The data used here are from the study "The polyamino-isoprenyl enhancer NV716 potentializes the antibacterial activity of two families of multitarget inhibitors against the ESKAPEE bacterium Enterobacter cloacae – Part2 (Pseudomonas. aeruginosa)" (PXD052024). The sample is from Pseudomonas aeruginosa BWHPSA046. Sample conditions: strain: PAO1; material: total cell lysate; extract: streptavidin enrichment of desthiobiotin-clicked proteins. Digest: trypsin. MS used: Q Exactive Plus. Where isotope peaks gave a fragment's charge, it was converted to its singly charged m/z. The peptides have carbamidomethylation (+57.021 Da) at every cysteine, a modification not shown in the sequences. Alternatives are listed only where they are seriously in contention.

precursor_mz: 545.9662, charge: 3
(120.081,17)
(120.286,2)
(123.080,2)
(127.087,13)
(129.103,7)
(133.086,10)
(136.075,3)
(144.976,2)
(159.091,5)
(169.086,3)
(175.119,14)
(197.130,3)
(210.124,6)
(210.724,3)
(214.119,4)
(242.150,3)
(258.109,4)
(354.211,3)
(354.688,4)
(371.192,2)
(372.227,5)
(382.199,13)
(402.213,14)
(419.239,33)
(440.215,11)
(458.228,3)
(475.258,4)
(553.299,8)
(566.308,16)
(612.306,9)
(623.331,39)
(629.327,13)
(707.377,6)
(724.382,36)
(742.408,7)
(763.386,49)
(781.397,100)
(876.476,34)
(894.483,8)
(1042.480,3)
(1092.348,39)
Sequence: K(+43.01)SLEGALLGTGFPFR
Probability: 80%
Lower-ranked matches: (+43.01)-KSLEGALLGTGFPFR 5%
Protein: Nus factor SuhB (suhB, Q9HXI4) | Position in protein: 148-162 | Species: Pseudomonas aeruginosa | Precursor neutral mass: 1634.877 Da
Fragment assignments (first sequence):
imm(F)	120.08
y(1)	175.12
y(3)²⁺	210.12
int GAL	242.15
int EGA	258.11
b(3)-H2O	354.21
int LEGA	371.19
b(3)	372.23
y(7)-H2O²⁺	382.20
y(3)-NH3	402.21
y(3)	419.24
y(4)	566.31
b(6)-NH3	612.31
y(5)	623.33
b(6)	629.33
y(6)	724.38
b(7)	742.41
y(7)-H2O	763.39
y(7)	781.40
y(8)-H2O	876.48
y(8)	894.48